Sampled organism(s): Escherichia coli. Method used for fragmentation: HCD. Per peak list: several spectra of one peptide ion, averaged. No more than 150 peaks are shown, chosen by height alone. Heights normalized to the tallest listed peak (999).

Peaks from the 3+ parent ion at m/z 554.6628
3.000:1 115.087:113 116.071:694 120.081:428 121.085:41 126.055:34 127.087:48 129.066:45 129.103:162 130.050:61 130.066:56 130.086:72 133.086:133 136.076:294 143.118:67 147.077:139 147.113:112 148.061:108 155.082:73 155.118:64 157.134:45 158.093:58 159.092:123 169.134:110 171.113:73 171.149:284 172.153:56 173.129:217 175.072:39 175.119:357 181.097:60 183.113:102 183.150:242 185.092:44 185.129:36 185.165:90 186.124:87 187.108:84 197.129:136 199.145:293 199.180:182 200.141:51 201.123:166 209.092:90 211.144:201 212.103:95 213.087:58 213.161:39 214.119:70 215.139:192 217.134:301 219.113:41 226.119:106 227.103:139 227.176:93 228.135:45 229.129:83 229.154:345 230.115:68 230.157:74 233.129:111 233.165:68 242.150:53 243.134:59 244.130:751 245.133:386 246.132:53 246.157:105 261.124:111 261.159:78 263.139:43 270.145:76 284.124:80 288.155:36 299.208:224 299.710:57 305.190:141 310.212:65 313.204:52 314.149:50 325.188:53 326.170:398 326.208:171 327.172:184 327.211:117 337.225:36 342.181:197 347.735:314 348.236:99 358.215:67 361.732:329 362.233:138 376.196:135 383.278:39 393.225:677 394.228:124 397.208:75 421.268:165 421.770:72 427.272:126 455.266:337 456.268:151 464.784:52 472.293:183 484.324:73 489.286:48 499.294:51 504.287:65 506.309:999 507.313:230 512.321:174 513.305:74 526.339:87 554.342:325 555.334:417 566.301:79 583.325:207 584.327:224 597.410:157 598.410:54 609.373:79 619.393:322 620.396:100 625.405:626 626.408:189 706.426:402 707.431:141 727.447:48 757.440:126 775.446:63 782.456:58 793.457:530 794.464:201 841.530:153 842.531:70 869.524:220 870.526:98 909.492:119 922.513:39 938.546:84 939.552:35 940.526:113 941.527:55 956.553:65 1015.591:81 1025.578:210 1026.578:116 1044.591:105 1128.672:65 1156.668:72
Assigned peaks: 175.119: y1 +R, 246.157: y2 +A, 393.225: y3 +F, 506.309: y4 +I, 619.393: y5 +L, 706.426: y6 +S, 793.457: y7 +S, 940.526: y8 +F, 227.176: b2 +LI, 383.278: b3 +R, 512.321: b4 +E, 625.405: b5 +L, 313.204: b5^2, 361.732: b6^2 +P, 869.524: b7 +F, 956.553: b8 +S, 1156.668: b10 +SL, 158.093: y1-NH3, 229.129: y2-NH3, 376.196: y3-NH3, 489.286: y4-NH3, 775.446: y7-H2O, 922.513: y8-H2O, 938.546: b8-H2O, 1025.578: b9-H2O, 199.180: a2, 484.324: a4, 597.410: a5, 841.530: a7, 1128.672: a10, 270.145: int. SSL-H2O, 288.155: int. SSL, 358.215: int. LPF, 120.081: imm(F), 121.085: imm(F) M+1, 362.233: b6^2 M+1, 394.228: y3 M+1, 507.313: y4 M+1, 598.410: a5 M+1, 620.396: y5 M+1, 626.408: b5 M+1, 707.431: y6 M+1, 794.464: y7 M+1, 842.531: a7 M+1, 870.526: b7 M+1, 939.552: b8-H2O M+1, 941.527: y8 M+1, 1026.578: b9-H2O M+1
Assignment: LIRELPFSSLIFAR
Conf.: 99%
Not ruled out: none in contention
Formula: C79H128N20O19
Source protein: Ribosomal RNA large subunit methyltransferase M (rlmM, P0ADR6)
Residues: 55-68
Stretches of unproven order: none